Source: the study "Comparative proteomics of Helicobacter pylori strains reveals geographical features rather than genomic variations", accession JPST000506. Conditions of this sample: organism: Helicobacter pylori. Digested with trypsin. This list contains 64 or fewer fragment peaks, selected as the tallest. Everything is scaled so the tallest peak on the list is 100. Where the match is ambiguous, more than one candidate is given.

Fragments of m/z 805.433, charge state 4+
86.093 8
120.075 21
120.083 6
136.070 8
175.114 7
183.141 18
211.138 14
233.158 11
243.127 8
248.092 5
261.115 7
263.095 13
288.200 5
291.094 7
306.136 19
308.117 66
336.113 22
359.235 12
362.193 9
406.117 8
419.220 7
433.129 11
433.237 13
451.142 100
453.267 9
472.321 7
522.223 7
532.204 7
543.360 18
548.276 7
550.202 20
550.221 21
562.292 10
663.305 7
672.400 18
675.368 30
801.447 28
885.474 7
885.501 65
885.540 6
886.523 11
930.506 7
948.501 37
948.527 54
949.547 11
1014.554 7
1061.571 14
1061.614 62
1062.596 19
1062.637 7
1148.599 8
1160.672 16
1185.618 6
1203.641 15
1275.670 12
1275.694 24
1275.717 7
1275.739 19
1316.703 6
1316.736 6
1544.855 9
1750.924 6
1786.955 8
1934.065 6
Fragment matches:
ion	m/z
y3	362.193
y4	433.237
y5	562.292
y6	675.368
y8	885.501
y9	1014.554
b3	306.136
b4	419.220
b5	548.276
b16	1750.924
F immonium	120.083
Call: SAFLEPISVHFHIGSQLLDLEPIIEASQK
Match confidence: 90%
Formula: C148H232N36O44; Intensity explained: 17%; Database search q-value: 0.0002; Protein's organism: Helicobacter pylori; Order taken from the database: S1-F3, P6-Q16, L17-L20, P22-I23, S27-K29